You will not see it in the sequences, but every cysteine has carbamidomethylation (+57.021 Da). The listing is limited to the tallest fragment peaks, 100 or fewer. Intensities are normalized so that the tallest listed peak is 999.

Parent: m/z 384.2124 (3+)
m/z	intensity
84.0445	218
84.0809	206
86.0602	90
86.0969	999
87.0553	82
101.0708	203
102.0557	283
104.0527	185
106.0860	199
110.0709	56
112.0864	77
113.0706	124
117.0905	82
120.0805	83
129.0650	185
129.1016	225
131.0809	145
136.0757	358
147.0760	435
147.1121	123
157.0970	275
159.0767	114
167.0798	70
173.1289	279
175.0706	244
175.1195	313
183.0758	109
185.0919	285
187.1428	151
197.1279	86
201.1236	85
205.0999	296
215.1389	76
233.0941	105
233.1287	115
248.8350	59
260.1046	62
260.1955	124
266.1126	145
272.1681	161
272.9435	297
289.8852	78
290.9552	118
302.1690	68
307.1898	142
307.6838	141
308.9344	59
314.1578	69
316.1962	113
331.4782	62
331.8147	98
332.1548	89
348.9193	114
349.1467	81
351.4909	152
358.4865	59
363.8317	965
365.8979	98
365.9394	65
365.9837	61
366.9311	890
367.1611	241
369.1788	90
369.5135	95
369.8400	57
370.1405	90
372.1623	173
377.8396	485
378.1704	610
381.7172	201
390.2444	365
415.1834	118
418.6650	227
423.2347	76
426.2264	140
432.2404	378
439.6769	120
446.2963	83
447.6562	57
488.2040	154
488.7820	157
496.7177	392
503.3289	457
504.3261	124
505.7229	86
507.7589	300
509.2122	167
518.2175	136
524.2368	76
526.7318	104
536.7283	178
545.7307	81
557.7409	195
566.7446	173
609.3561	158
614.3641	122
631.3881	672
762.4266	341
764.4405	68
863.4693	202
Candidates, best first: {"SSLTMQISKR": "secure"}
Modified residues: none
Chemical formula: C47H87N15O16S
Calculated mass: 1149.6176 Da
Bond coverage: 7 of 9
Protein match: Aldehyde dehydrogenase (BATR1942_08325, A0ABM5LXD2)
Location: 2-11
Protein's organism: Bacillus atrophaeus
Order taken from the database: S8-K9
Assigned peaks: 86.0969 immonium L/I; 631.3881 y5; 503.3289 y4; 147.0760 a2; 432.2404 y7^2; 390.2444 y3; 762.4266 y6; 175.1195 y1; 175.0706 b2; 84.0445 immonium Q-NH3; 84.0809 immonium K-NH3; 101.0708 immonium Q; 863.4693 y7; 381.7172 y6^2; 104.0527 immonium M; 488.7820 y8^2; 307.1898 y5-H2O^2; 307.6838 y5-NH3^2; 614.3641 y5-NH3; 316.1962 y5^2; 112.0864 immonium R-NH3; 423.2347 y7-H2O^2; 302.1690 SLT internal

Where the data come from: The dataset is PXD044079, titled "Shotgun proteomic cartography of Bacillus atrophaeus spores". Derived from Bacillus atrophaeus ATCC 9372. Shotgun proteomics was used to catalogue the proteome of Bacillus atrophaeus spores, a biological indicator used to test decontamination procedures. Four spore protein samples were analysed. The sample: strain: ATCC 9372; material: spores; extract: SDS-PAGE single band, trypsin digest. The digest was prepared with trypsin. Instrument: Q Exactive HF.